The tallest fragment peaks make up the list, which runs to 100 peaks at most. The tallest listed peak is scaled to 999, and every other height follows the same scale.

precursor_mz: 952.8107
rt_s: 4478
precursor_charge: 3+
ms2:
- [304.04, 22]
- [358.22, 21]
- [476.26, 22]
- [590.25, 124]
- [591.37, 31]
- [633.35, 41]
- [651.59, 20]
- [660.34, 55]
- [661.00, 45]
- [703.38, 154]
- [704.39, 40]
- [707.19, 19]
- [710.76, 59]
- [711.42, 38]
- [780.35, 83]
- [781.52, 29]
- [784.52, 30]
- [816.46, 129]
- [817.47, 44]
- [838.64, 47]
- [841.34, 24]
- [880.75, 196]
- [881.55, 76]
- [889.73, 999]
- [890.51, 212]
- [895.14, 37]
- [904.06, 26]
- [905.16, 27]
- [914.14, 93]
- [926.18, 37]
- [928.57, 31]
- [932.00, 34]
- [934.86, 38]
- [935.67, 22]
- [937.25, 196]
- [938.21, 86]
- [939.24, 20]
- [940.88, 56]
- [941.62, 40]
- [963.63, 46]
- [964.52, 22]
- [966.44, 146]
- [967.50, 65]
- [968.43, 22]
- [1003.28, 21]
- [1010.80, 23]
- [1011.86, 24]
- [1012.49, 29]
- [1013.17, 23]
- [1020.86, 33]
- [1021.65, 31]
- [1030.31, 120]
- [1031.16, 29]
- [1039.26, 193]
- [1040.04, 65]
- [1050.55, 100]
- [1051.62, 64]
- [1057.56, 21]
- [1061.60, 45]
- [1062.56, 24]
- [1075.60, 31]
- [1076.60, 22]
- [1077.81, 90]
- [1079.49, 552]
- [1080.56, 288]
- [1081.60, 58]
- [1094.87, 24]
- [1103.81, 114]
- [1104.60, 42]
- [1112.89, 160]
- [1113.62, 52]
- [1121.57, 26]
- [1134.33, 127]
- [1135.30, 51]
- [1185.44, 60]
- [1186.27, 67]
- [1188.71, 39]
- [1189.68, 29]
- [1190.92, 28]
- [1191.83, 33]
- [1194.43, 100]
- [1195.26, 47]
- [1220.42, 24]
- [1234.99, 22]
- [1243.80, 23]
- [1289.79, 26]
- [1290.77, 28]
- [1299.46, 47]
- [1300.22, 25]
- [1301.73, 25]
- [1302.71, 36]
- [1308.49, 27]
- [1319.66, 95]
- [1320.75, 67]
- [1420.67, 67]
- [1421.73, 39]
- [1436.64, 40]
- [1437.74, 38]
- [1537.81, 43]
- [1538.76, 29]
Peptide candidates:
1. IQEVYFGELPLM[+15.9949]TPTASFIINGDER - confident
Calculated mass: 2855.4051 Da
Backbone bonds with an ion: 16 of 24
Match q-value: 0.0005
Neutral mass: 2855.410 Da
Order taken from the database: I1-E3, G7-E8, P10-L11, P14-T15, G22-R25
What each peak is: y16^2 889.73, b9 1079.49, b9 isotope 1080.56, y17-H2O^2 937.25, y19^2 1039.26, y20^2 1112.89, y6 703.38, b8 966.44, y7 816.46, b20^2 1134.33, y5 590.25, y21^2 1194.43, y9 1050.55, y12 1319.66, b19^2 1077.81, b6 780.35, y12 isotope 1320.75, y13 1420.67, b8 isotope 967.50, y9 isotope 1051.62, y12^2 660.34, y8 963.63, y7 isotope 817.47, b13 1537.81, b5 633.35, b12 1436.64, y6 isotope 704.39, y13 isotope 1421.73, b12 isotope 1437.74, y5 isotope 591.37, y14^2 784.52, b6 isotope 781.52, b13 isotope 1538.76, b11 1289.79, y10 1121.57, y22^2 1243.80, y4 476.26, y8 isotope 964.52

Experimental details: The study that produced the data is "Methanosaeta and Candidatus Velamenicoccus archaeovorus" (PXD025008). The digesting enzyme was trypsin. Run on LTQ Orbitrap Velos, fragmented with CID. Expect fragment mass errors of up to 0.5 m/z.